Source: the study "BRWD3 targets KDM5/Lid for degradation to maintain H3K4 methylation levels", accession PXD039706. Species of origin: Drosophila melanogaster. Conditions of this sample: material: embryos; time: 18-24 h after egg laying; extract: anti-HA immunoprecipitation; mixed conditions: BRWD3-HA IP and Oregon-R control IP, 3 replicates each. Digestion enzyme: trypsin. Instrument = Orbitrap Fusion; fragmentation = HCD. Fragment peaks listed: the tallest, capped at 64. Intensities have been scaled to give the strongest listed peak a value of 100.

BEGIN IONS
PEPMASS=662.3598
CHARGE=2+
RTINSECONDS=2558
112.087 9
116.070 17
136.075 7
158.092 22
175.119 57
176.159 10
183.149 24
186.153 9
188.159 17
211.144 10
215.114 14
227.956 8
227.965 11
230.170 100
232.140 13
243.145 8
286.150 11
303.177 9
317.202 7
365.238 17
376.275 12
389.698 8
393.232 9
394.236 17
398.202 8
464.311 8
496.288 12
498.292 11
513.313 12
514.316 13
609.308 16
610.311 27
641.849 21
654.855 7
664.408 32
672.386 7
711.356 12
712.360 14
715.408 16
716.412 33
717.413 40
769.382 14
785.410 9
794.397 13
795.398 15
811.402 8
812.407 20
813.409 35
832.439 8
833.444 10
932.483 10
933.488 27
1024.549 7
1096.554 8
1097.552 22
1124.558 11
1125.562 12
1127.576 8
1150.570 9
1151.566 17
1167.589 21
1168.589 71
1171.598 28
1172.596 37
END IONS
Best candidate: [TMT6plex]-YTDTTPIAGR
Est. probability: 99%
Molecular formula: C55[13C]4H95N14[15N]O19 | Calculated monoisotopic mass: 1322.7033 Da | Mass error: +1.3 ppm | Backbone bonds with an ion: 6 of 9 | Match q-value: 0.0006 | Measured neutral mass: 1322.705 Da | Residues the ladder does not order: T2-D3, P6-I7
Matched peaks: {"whole tag": 230.170, "y1": 175.119, "y8-NH3": 813.409, "y1-NH3": 158.092, "a1": 365.238, "b3": 609.308, "y7": 715.408, "y2-NH3": 215.114, "y2": 232.140, "y5": 513.313, "y5-NH3": 496.288, "y3-NH3": 286.150, "b1": 393.232, "imm R-NH3": 112.087, "y3": 303.177, "b5": 811.402, "imm Y": 136.075}